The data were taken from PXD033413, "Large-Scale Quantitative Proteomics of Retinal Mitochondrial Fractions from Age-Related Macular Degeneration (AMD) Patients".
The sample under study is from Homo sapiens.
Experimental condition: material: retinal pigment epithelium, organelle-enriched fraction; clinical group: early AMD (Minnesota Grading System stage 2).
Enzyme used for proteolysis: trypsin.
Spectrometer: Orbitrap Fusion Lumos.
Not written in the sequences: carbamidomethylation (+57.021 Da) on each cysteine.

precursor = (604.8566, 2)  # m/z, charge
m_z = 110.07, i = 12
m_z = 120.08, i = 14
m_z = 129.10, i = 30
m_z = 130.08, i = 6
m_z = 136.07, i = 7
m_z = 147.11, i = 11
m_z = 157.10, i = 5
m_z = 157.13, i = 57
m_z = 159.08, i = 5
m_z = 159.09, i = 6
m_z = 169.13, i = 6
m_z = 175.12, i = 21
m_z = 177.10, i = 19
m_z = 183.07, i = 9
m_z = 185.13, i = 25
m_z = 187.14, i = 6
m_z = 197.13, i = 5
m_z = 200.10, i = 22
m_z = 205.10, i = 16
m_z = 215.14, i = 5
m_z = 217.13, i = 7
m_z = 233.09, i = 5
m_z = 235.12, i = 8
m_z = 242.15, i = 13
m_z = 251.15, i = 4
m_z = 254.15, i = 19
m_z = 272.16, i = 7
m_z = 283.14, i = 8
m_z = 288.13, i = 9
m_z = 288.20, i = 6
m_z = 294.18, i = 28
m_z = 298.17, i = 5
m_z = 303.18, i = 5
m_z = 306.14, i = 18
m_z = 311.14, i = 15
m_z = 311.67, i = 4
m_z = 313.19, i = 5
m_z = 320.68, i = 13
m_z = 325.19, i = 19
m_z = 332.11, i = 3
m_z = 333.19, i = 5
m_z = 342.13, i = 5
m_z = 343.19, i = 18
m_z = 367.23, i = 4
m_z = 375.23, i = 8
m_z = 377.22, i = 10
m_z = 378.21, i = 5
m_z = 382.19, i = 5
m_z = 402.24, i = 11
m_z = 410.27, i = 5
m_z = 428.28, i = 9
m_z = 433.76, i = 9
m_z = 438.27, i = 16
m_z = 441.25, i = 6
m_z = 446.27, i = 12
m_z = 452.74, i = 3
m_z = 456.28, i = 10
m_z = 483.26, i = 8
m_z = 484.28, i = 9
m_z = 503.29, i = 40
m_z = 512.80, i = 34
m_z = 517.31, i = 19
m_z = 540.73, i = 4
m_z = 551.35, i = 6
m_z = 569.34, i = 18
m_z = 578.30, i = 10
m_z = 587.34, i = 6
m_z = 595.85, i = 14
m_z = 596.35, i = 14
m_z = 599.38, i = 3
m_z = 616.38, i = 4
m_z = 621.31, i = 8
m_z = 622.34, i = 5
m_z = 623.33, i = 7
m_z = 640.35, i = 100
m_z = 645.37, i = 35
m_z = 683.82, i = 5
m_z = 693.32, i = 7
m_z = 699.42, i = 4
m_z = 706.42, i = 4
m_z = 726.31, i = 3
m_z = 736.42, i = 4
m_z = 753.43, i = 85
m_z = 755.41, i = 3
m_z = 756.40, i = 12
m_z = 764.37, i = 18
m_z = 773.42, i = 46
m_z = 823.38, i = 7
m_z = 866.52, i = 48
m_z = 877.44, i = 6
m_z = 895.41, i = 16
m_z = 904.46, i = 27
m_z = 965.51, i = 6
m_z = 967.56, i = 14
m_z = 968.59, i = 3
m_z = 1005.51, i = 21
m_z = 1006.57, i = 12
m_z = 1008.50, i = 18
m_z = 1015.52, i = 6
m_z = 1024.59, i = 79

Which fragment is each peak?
{"y1 +R": 175.12, "y2 +L": 288.20, "y3 +N": 402.24, "y4 +T": 503.29, "y5 +H": 640.35, "y5++": 320.68, "y6 +L": 753.43, "y6++": 377.22, "y7 +L": 866.52, "y7++": 433.76, "y8 +T": 967.56, "y8++": 484.28, "y9 +G": 1024.59, "y9++": 512.80, "y10++ +L": 569.34, "b2 +AL": 185.13, "b3 +G": 242.15, "b4 +T": 343.19, "b5 +L": 456.28, "b7 +LH": 706.42, "y5-H2O": 622.34, "y5-H2O++": 311.67, "y9-H2O": 1006.57, "b4-H2O": 325.19, "b5-H2O": 438.27, "b6-H2O": 551.35, "a2": 157.13, "a5": 428.28, "p-H2O++": 595.85, "p-NH3++": 596.35, "internal GT": 159.08, "internal TL-CO": 187.14, "internal TL-H2O": 197.13, "internal TL": 215.14, "internal LH": 251.15, "internal LGT-H2O": 254.15, "internal LGT": 272.16, "imm(H)": 110.07}

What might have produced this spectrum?
ALGTLLHTNLR
How sure: very high, 99%
Alternatives: none
Likely co-fragmented peptide: GFTMQQAASLR (2+, m/z 605.30): b2 205.10, b3 306.14, y3 375.23, y4 446.27, y5 517.31, y6 645.37, y7 773.42, y8 904.46, y9 1005.51